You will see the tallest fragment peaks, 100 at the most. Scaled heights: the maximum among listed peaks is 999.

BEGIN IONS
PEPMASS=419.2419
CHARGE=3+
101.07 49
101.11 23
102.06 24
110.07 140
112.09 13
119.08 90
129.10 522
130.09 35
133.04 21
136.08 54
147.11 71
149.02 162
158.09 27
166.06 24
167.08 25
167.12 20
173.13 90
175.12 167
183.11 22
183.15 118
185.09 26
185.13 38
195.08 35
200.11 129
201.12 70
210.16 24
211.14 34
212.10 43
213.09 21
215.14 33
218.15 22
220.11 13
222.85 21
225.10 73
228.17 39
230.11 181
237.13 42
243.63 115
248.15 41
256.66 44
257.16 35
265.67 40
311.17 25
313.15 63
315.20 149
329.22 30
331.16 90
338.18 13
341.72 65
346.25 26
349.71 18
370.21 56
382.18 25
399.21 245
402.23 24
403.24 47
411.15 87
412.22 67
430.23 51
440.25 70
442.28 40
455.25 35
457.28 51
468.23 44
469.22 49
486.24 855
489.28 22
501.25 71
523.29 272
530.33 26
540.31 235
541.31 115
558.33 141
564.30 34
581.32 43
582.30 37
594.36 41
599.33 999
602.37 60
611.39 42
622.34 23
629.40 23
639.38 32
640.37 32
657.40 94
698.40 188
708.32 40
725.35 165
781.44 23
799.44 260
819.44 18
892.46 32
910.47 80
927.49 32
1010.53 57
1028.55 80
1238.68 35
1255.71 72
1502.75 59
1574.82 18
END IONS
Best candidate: KVTQTVLSHSR (firm)
Modified residues: none
Molecular formula: C53H94N18O17
Precursor error: -0.4 ppm
Explained intensity: 63%
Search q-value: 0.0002
Protein match: Biotin carboxylase (SMACR_09567, A0A8S8ZG96)
Measured neutral mass: 1254.704 Da
Order not shown by the fragments: K1-V2, H9-S10
Fragment annotation: 101.07: Q immonium | 101.11: a1 | 110.07: H immonium | 112.09: R-NH3 immonium | 158.09: y1-NH3 | 173.13: int(VT-CO) | 175.12: y1 | 183.11: int(VT-H2O) | 200.11: y3²⁺ | 201.12: int(VT) | 210.16: b2-H2O | 211.14: b2-NH3 | 212.10: int(TQ-H2O) | 225.10: int(SH) | 228.17: b2 | 230.11: int(TQ) | 243.63: y4²⁺ | 313.15: int(TQT-H2O) | 329.22: b3 | 331.16: int(TQT) | 338.18: int(LSH) | 349.71: y6²⁺ | 382.18: y3-NH3 | 399.21: y3 | 440.25: b4-NH3 | 455.25: y8-H2O²⁺ | 457.28: b4 | 468.23: y4-H2O | 469.22: y4-NH3 | 486.24: y4 | 489.28: b9-NH3²⁺ | 540.31: b5-H2O | 541.31: b10²⁺ | 558.33: b5 | 581.32: y5-H2O | 582.30: y5-NH3 | 599.33: y5 | 629.40: a6 | 639.38: b6-H2O | 640.37: b6-NH3 | 657.40: b6 | 698.40: y6 | 781.44: y7-H2O | 799.44: y7 | 910.47: y8-NH3 | 1010.53: y9-H2O | 1028.55: y9 | 1255.71: precursor

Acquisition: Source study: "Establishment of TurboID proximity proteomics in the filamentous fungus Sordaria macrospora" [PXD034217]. The material is from Sordaria macrospora. Sample details: material: mycelium; medium: Sordaria Westergaard's medium with 50 nM biotin and 40 mg/L arginine; time: 4 days growth; treatment: biotin boost 10 µM, 30 min; extract: biotin affinity purification (Strep-Tactin). Digestion protease: trypsin. Instrument: Q Exactive HF. Fragment peaks have been charge-reduced to 1+ wherever their charge could be determined.